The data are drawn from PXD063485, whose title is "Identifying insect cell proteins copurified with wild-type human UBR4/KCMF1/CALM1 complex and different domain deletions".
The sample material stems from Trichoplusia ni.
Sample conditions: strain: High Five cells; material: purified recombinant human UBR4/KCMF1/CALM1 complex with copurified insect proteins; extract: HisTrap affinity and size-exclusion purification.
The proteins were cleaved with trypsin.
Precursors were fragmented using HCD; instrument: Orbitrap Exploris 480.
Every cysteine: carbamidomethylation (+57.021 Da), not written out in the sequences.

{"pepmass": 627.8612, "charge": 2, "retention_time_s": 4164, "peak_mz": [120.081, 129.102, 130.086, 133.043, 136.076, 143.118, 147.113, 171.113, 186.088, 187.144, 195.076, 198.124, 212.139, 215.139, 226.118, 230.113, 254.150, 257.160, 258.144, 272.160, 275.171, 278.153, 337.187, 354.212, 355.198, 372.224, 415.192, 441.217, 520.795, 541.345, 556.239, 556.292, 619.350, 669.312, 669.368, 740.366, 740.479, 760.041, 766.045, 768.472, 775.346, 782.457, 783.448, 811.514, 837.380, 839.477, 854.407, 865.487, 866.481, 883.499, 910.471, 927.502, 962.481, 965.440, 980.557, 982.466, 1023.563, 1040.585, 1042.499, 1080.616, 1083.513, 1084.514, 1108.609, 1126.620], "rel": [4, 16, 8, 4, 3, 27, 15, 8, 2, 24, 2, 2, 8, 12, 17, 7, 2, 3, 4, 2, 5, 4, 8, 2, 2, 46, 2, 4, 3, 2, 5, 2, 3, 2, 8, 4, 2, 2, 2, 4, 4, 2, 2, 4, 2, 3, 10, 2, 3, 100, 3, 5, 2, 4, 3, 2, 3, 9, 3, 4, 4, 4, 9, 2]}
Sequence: TLLGRVGADPQK
Confidence in the match: 99%
Other possibilities: none in contention
Modified residues: none; Monoisotopic mass: 1253.7092 Da; Precursor mass error: -1.1 ppm; Bond coverage: 7 of 11; From protein: Single-stranded DNA-binding protein, mitochondrial (LOC113508427, A0A7E5X262); Protein positions: 40-51; Protein's organism: Trichoplusia ni; Precursor neutral mass: 1253.708 Da; Termini: one end was not made by the enzyme
Explained peaks: 883.499 b9; 372.224 y3; 143.118 LG-28 internal; 187.144 a2; 226.118 PQ internal; 129.102 y1-18; 147.113 y1; 215.139 b2; 1040.585 y10; 1108.609 b11; 130.086 y1-17; 171.113 LG internal; 275.171 y2; 927.502 y9; 258.144 y2-17; 1080.616 a11; 768.472 b8; 1023.563 y10-17; 520.795 y10^2; 980.557 b10; 257.160 y2-18; 619.350 p-17^2; 910.471 y9-17; 198.124 PQ-28 internal; 541.345 b5; 354.212 y3-18; 865.487 b9-18; 355.198 y3-17; 740.479 a8